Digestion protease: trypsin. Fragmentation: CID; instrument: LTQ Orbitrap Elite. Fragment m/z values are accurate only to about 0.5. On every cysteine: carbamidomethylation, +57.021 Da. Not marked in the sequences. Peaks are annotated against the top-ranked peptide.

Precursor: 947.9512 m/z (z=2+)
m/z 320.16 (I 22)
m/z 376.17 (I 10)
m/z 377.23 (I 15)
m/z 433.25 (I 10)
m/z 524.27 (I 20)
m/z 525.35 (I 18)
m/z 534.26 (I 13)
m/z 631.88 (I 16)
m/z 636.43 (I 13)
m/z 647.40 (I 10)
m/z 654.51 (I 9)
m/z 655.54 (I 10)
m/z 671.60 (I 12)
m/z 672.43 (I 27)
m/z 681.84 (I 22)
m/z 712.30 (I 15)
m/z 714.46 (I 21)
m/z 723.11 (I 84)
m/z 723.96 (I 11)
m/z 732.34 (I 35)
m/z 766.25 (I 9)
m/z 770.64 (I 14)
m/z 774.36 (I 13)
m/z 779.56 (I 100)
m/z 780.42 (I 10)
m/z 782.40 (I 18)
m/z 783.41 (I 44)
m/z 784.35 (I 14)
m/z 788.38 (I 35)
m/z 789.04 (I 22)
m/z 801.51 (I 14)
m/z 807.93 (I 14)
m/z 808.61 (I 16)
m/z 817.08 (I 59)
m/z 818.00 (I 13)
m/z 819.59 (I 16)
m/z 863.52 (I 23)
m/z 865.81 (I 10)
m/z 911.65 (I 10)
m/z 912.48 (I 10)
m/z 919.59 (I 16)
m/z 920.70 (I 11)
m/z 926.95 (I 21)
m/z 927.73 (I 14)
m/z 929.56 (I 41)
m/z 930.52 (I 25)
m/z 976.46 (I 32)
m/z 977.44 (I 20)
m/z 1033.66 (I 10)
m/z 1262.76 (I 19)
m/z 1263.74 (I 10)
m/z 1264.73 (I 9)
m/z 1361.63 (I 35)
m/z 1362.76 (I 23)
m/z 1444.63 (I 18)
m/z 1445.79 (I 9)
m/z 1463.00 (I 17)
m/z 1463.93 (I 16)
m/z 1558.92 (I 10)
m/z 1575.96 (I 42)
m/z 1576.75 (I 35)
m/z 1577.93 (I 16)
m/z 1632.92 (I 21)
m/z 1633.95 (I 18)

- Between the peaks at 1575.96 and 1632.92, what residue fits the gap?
  The peaks are 56.96 apart, matching glycine (G) with residue mass 57.02.

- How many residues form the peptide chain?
  Its length is 18 residues.

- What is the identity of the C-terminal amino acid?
  F (phenylalanine).

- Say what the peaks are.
  320.16: y3 +GPF; 433.25: y4 +I; 534.26: y5 +T; 919.59: y9; 647.40: b6; 863.52: b8 +SE; 976.46: b9 +I; 1033.66: b10 +G; 1262.76: b12 +ND; 1361.63: b13 +V; 1575.96: b15 +TI; 788.38: b15 2+; 1632.92: b16 +G; 817.08: b16 2+; 377.23: b4-H2O; 1558.92: b15-NH3; 920.70: y9 isotope; 977.44: b9 isotope; 1263.74: b12 isotope; 1362.76: b13 isotope; 1633.95: b16 isotope

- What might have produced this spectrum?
  HSVAHDSEIGNDVTIGPF, probability 99%

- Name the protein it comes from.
  Bifunctional protein GlmU (glmU, A0A7V9ZA05), residues 312 to 329.

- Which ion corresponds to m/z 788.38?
  The peak at m/z 788.38 is the ion b15 2+, which here means the first 15 residues (HSVAHDSEIGNDVTI), charge 2+.

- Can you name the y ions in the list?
  y3, y4, y5 and y9.